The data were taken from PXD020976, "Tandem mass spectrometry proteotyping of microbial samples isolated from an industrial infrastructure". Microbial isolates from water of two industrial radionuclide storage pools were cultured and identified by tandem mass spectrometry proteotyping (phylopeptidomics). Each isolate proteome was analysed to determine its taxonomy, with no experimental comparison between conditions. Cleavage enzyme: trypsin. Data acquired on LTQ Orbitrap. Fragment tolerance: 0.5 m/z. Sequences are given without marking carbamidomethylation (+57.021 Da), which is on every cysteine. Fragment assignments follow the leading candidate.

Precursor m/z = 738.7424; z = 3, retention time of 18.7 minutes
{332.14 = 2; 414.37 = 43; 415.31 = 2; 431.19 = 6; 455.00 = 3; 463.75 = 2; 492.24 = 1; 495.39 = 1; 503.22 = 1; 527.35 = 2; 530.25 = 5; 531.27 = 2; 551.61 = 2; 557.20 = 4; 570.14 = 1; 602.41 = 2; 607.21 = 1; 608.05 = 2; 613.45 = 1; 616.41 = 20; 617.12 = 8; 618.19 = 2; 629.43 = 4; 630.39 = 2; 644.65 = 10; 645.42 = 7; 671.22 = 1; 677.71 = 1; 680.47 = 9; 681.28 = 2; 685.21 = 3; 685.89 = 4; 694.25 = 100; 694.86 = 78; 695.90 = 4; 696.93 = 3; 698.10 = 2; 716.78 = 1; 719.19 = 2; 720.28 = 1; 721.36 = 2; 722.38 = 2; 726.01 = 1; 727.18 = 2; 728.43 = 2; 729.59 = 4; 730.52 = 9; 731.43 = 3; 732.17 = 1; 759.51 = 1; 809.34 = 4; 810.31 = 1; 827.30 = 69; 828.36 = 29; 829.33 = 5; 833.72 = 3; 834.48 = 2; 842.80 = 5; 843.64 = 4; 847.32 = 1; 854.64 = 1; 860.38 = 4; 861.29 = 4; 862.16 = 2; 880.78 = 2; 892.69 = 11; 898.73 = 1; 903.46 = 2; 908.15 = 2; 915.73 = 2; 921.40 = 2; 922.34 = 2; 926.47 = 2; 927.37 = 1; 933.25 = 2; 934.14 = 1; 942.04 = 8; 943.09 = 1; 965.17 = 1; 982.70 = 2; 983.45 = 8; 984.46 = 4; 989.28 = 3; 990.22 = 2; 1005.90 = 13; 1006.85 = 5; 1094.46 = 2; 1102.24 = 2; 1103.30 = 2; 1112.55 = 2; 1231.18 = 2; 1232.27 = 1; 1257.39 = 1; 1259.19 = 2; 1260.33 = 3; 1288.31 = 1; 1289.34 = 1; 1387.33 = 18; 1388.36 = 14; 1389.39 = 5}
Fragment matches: [(431.19, "y4+"), (530.25, "y5+ +V"), (629.43, "y6+ +V"), (730.52, "y7+ +T"), (827.30, "y8+ +P"), (414.37, "y8++"), (983.45, "y10+ +GV"), (861.29, "b8+"), (989.28, "b9+ +K"), (616.41, "b11++ +IE"), (644.65, "b12++ +G"), (1387.33, "b13+ +V"), (694.25, "b13++"), (842.80, "b16++ +PTV"), (892.69, "b17++ +V"), (942.04, "b18++ +V"), (1005.90, "b19++ +Q"), (809.34, "y8-H2O+"), (531.27, "y5+ isotope"), (731.43, "y7+ isotope"), (810.31, "y8-H2O+ isotope"), (828.36, "y8+ isotope"), (862.16, "b8+ isotope"), (984.46, "y10+ isotope"), (990.22, "b9+ isotope"), (1388.36, "b13+ isotope")]
Likeliest peptide: AAQLADQYKIEGVPTVVVQGK
How sure: 0.99
Close rivals: n/a
Mass error: -0.1 ppm | Bond coverage: 11 of 20 | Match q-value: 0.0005 | Measured neutral mass: 2213.205 Da